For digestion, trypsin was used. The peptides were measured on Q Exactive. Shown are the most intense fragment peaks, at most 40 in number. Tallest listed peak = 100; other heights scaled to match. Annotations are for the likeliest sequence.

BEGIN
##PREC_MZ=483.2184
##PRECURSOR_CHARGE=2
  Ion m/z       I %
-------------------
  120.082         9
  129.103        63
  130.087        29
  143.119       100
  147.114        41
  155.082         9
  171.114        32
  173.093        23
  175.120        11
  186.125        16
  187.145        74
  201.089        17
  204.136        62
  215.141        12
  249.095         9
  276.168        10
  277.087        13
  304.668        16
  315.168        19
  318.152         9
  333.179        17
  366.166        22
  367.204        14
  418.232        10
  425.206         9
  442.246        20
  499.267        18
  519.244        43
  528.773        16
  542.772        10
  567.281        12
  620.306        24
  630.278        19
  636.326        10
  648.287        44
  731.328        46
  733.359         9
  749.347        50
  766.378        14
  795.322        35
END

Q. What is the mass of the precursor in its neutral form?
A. The neutral mass is 964.422 Da, from (m/z − 1.00728) × 2.

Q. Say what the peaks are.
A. 129.103 y1-H2O, 130.087 y1-NH3, 143.119 a2, 147.114 y1, 171.114 b2, 186.125 y2-H2O, 204.136 y2, 277.087 internal M(ox)E, 315.168 y3-H2O, 318.152 b3, 333.179 y3, 519.244 y5, 630.278 y6-H2O, 648.287 y6, 731.328 y7-CH4SO, 795.322 y7

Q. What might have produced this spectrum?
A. GLM(ox)EGEEGK (99%)

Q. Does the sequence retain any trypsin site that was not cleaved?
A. None present.

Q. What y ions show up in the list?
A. y1, y2, y3, y5, y6 and y7.

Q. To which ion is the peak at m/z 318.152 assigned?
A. The signal at m/z 318.152 is annotated b3: the first 3 residues (GLM), charge 1+.